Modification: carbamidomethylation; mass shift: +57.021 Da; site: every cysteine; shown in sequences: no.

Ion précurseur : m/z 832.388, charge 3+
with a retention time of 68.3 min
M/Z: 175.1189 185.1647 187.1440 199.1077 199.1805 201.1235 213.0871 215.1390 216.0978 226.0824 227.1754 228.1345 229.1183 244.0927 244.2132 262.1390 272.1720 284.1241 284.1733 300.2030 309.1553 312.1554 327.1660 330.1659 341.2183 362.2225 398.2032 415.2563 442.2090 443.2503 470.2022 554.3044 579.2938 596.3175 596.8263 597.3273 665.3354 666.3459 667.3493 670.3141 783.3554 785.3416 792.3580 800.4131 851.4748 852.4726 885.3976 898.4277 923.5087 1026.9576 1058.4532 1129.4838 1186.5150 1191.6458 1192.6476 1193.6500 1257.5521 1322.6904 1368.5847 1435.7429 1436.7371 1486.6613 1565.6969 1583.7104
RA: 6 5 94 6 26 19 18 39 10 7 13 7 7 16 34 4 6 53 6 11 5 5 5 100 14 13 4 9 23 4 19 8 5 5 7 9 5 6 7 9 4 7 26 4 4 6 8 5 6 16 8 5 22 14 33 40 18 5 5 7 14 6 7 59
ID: TIDIPDAWPTQAGACLDEQEHK
Certainty: 99%
Other candidates: none found
PTMs: only the fixed ones
Calculated mass: 2494.1435 Da
Matched intensity: 61%
Taxon: Entamoeba histolytica
Neutral mass: 2494.142 Da
Order taken from the database: T1-I2, P5-A7, T10-Q11, E18-E20, H21-K22
Ion assignments:
284.17  y2 +HK
670.31  y5 +EQE
785.34  y6 +D
898.43  y7 +L
1058.45  y8 +C
1129.48  y9 +A
1186.52  y10 +G
1257.55  y11 +A
1486.66  y13 +TQ
1583.71  y14 +P
792.36  y14++
885.40  y15++ +W
1026.96  y18++ +PDA
215.14  b2 +TI
330.17  b3 +D
443.25  b4 +I
1368.58  y12-NH3
1565.70  y14-H2O
783.36  y14-H2O++
312.16  b3-H2O
187.14  a2
415.26  a4
199.11  PT internal
201.12  ID-CO internal
213.09  PD internal
229.12  ID internal
284.12  PDA internal
309.16  PTQ-H2O internal
327.17  PTQ internal
398.20  PTQA internal
470.20  PDAW internal

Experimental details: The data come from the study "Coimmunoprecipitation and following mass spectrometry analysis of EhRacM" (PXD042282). The sample was sourced from Entamoeba histolytica HM-1:IMSS. Sample details: strain: HM-1:IMSS; material: trophozoites; genotype: empty vector (pEhEx-HA mock); treatment: DSP crosslinking; medium: BIS medium; extract: anti-HA co-immunoprecipitation eluate. Proteins were subjected to digestion with trypsin. Instrument | Orbitrap Fusion Lumos.